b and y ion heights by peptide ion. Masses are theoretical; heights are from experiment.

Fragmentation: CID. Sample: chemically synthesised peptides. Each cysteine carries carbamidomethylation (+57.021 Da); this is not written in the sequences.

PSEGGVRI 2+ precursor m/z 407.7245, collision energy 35
132.102:2.0 "y1"
185.092:31.0 "b2"
288.203:6.0 "y2"
314.135:12.0 "b3"
315.682:3.0 "y6 2+"
342.177:22.0 "b7 2+"
359.198:2.0 "y7 2+"
371.156:6.0 "b4"
387.271:4.0 "y3"
444.293:15.0 "y4"
501.314:72.0 "y5"
527.246:2.0 "b6"
630.357:100.0 "y6"
683.347:4.0 "b7"
717.389:70.0 "y7"

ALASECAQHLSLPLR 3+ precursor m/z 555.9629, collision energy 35
185.128:4.0 "b2"
256.166:2.0 "b3"
385.256:3.0 "y3"
418.261:2.0 "y7 2+"
482.290:1.0 "y8 2+"
498.340:2.0 "y4"
517.809:2.0 "y9 2+"
541.258:1.0 "b10 2+"
585.372:4.0 "y5"
597.824:5.0 "y10 2+"
632.271:1.0 "b6"
662.346:7.0 "y11 2+"
705.862:29.0 "y12 2+"
741.380:100.0 "y13 2+"

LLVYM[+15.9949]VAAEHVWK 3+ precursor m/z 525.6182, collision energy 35
227.175:9.0 "b2"
326.244:2.0 "b3"
385.203:1.0 "y6 2+"
543.774:2.0 "y9 2+"
625.305:14.0 "y10 2+"
674.840:100.0 "y11 2+"
731.382:9.0 "y12 2+"
769.399:1.0 "y6"

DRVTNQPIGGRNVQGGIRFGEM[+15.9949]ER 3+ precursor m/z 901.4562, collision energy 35
714.353:3.8 "b6"
811.406:11.5 "b7"
881.969:69.2 "b17 2+"
889.939:100.0 "y16 2+"
1062.064:3.8 "b20 2+"
1126.586:11.5 "b21 2+"
1167.557:7.7 "y10"
1200.104:11.5 "b22 2+"
1216.117:7.7 "y22 2+"
1264.625:34.6 "b23 2+"

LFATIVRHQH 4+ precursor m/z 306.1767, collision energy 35
156.077:8.0 "y1"
226.126:5.0 "y5 3+"
261.160:16.0 "b2"
263.821:7.0 "y6 3+"
284.135:4.0 "y2"
289.151:8.0 "y4 2+"
297.503:6.0 "y7 3+"
321.182:57.0 "y8 3+"
332.197:3.0 "b3"
338.686:78.0 "y5 2+"
356.210:2.0 "b9 3+"
370.205:100.0 "y9 3+"
395.228:52.0 "y6 2+"
433.245:12.0 "b4"
445.751:57.0 "y7 2+"
481.270:14.0 "y8 2+"

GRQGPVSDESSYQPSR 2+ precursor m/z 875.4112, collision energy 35
342.188:9.0 "b3"
359.204:10.0 "y3"
399.210:2.0 "b4"
487.262:3.0 "y4"
550.752:1.0 "b11 2+"
578.249:3.0 "y10 2+"
595.331:4.0 "b6"
650.326:7.0 "y5"
676.310:2.0 "y12 2+"
682.363:3.0 "b7"
696.313:1.0 "b13 2+"
704.821:1.0 "y13 2+"
737.358:7.0 "y6"
768.850:2.0 "y14 2+"
797.390:99.0 "b8"
824.390:36.0 "y7"
846.900:3.0 "y15 2+"
926.433:20.0 "b9"
953.432:100.0 "y8"
1013.465:3.0 "b10"
1068.459:11.0 "y9"
1100.497:4.0 "b11"
1155.491:24.0 "y10"
1254.560:2.0 "y11"
1263.560:9.0 "b12"
1351.612:10.0 "y12"
1391.619:35.0 "b13"
1408.634:14.0 "y13"
1536.693:5.0 "y14"
1575.703:5.0 "b15"

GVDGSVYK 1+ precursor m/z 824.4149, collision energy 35
272.124:1.0 "b3"
310.176:26.0 "y2"
329.146:3.0 "b4"
409.245:16.0 "y3"
416.178:7.0 "b5"
496.277:5.0 "y4"
515.246:12.0 "b6"
553.298:100.0 "y5"
668.325:25.0 "y6"
678.309:10.0 "b7"
767.393:1.0 "y7"

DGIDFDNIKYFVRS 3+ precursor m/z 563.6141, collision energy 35
286.140:7.0 "b3"
361.219:2.0 "y3"
400.227:2.0 "y6 2+"
401.167:4.0 "b4"
456.769:3.0 "y7 2+"
508.288:4.0 "y4"
509.746:1.0 "b9 2+"
513.790:11.0 "y8 2+"
548.235:6.0 "b5"
571.304:8.0 "y9 2+"
644.838:27.0 "y10 2+"
671.351:5.0 "y5"
702.351:100.0 "y11 2+"
758.893:14.0 "y12 2+"
787.404:2.0 "y13 2+"
792.396:3.0 "b13 2+"
799.446:1.0 "y6"
912.530:2.0 "y7"
1026.573:2.0 "y8"

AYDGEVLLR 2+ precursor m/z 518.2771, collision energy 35
175.119:8.0 "y1"
235.108:27.0 "b2"
288.203:18.0 "y2"
350.135:20.0 "b3"
401.287:26.0 "y3"
407.156:3.0 "b4"
482.759:10.0 "y8 2+"
500.355:41.0 "y4"
536.199:10.0 "b5"
629.398:8.0 "y5"
635.267:11.0 "b6"
686.420:35.0 "y6"
748.351:11.0 "b7"
801.446:100.0 "y7"
861.435:8.0 "b8"